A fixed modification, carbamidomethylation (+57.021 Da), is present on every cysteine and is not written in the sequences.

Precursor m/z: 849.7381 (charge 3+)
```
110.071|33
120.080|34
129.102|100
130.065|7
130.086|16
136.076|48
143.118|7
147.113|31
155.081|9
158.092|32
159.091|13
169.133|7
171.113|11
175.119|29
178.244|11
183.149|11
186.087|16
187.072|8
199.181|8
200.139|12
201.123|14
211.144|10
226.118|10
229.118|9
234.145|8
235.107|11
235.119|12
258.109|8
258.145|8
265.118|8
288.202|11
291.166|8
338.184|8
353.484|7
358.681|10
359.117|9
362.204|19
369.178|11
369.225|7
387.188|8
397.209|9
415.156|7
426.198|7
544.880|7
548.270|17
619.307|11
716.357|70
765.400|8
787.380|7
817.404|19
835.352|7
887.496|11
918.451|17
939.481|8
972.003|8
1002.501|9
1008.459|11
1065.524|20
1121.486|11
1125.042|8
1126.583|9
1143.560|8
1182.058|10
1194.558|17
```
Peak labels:
129.102  y1-H2O
716.357  y8
120.080  immonium F
158.092  a2
147.113  y1
1065.524  y11
817.404  y9
362.204  y4
918.451  y10
1194.558  y12
548.270  y6
130.086  y1-NH3
186.087  b2
159.091  immonium W
619.307  y7
226.118  internal-PAG
358.681  y8²⁺
397.209  internal-GPLE
1002.501  y19²⁺
359.117  internal-NDE
291.166  y3
258.109  internal-AGE
234.145  y2
415.156  b4
426.198  internal-PAGEA
Sequences that fit:
* NANDEWGPLEKVEFTTPAGEAGSK 99%
Modified residues: none
Molecular formula: C111H167N29O40
Precursor error: -0.0 ppm
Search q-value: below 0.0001
Order taken from the database: N1-A2, N3-D4, W6-V12, G19-E20

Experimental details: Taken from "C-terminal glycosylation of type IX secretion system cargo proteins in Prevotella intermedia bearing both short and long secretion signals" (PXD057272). Sample species: Prevotella intermedia ATCC 25611 = DSM 20706. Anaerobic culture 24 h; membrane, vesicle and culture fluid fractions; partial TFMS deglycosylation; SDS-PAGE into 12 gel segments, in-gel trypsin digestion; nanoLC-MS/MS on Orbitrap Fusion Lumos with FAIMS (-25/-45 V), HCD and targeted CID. Conditions of this sample: strain: ATCC 25611; medium: brain-heart infusion and tryptic soy broth with hemin, vitamin K and cysteine; time: 24 h growth. The digestion used trypsin. Instrument of acquisition: Orbitrap Fusion Lumos.